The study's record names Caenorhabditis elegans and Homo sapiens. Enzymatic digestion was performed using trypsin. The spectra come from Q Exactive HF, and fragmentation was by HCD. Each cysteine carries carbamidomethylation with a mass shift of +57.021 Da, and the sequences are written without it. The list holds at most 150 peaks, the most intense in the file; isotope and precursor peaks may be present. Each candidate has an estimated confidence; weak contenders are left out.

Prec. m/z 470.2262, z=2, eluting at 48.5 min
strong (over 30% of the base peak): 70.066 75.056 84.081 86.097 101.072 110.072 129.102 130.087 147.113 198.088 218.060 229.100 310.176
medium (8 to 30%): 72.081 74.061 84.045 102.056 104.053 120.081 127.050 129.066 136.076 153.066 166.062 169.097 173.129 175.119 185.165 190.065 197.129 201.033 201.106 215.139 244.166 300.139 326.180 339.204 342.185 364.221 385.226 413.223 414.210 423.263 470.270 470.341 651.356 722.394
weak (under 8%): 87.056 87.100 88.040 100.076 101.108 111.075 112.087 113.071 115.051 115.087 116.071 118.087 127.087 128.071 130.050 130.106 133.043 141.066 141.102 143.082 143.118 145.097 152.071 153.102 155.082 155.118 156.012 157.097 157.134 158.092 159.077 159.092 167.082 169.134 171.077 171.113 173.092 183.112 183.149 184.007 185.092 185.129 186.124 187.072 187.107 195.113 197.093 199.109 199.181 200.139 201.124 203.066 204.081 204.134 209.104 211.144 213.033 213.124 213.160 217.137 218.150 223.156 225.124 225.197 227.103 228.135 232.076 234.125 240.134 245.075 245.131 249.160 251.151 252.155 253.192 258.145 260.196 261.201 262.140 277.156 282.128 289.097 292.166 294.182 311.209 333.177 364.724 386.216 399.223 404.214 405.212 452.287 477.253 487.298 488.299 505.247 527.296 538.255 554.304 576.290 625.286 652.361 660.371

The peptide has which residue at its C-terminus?
Lysine [K].

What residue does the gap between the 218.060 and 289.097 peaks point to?
Between the peaks lies a gap of 71.037, matching alanine (A), for which the residue mass is 71.037.

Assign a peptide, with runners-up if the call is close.
GCAPMIYK
Conf.: 99%

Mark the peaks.
y_1 = 147.113; y_2 = 310.176; y_3 = 423.263; y_4 = 554.304; y_5 = 651.356; y_5²⁺ = 326.180; y_6 = 722.394; b_2 = 218.060; b_3 = 289.097; y_1-H2O = 129.102; y_1-NH3 = 130.087; y_2-H2O = 292.166; a_2 = 190.065; int APM = 300.139; int PMI = 342.185; int APMI = 413.223; int PMIY = 505.247; immonium P = 70.066; immonium K-NH3 = 84.081; immonium L/I = 86.097; immonium K = 101.108; immonium M = 104.053; immonium C(cam) = 133.043; immonium Y = 136.076; immonium L/I+i = 87.100; y_1-H2O+i = 130.106; y_5+i = 652.361

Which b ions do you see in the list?
b2 and b3.

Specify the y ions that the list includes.
y1, y2, y3, y4, y5 and y6.

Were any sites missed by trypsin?
No missed sites.